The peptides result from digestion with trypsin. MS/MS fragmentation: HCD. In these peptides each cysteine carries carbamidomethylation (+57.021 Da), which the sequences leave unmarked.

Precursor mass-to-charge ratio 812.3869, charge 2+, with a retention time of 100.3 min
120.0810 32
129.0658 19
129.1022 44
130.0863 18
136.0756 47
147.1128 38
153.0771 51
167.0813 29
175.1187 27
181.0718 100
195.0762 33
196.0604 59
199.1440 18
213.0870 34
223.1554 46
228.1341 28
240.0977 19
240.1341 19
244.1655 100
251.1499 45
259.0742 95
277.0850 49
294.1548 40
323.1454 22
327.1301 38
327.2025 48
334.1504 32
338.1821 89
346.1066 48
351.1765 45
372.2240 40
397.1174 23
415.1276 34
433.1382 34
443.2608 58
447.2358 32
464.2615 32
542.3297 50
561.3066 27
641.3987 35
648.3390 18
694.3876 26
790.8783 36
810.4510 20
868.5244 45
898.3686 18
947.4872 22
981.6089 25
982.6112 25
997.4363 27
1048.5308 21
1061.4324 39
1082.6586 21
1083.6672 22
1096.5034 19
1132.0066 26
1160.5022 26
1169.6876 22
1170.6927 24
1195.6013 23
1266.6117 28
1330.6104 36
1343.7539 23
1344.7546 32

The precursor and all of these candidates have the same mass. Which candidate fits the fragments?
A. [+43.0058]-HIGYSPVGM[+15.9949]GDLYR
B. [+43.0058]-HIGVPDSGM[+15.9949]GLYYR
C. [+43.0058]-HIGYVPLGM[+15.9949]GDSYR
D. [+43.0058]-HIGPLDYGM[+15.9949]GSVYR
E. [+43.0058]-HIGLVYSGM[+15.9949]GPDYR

E - [+43.0058]-HIGLVYSGM[+15.9949]GPDYR. Number of matched b and y ions: 6 for A, 6 for B, 6 for C, 7 for D and 10 for E.

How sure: fairly high
Interpreted peaks: b1 = 181.0718, y2 = 338.1821, a1 = 153.0771, imm Y = 136.0756, b3 = 351.1765, b2 = 294.1548, y9 = 1061.4324, y12 = 1330.6104, b4 = 464.2615, y12-CH4SO = 1266.6117, y9-CH4SO = 997.4363, y1 = 175.1187, y10 = 1160.5022, y10-CH4SO = 1096.5034, y8 = 898.3686